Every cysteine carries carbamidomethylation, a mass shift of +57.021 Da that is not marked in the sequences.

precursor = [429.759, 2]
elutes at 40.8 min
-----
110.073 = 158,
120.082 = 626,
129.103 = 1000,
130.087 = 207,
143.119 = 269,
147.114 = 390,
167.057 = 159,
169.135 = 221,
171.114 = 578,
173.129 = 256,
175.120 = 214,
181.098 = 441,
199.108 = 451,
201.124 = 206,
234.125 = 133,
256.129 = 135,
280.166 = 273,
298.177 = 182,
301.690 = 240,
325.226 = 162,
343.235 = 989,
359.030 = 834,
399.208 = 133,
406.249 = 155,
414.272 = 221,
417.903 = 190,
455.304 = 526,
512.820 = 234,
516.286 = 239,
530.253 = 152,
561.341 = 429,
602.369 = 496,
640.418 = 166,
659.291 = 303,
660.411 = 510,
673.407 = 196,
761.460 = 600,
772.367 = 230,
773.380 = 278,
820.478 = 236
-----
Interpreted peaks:
120.082  Imm-F
129.103  y1-H2O
130.087  y1-NH3
147.114  y1
171.114  a2
173.129  int. TV-CO
181.098  b2-H2O
199.108  b2
201.124  int. TV
280.166  b3-H2O
298.177  b3
325.226  y3-H2O
343.235  y3
414.272  y4
516.286  b5
561.341  y5
660.411  y6
761.460  y7
Candidate sequences:
1) PTVFAPVK, 99%
Mods: none; Molecular formula: C42H67N9O10; Calculated mass: 857.5011 Da; Share of listed intensity explained: 58%; Neutral mass: 857.503 Da; Residues the ladder does not order: P6-V7

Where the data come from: The sample was sourced from Homo sapiens. Ions fragmented via HCD.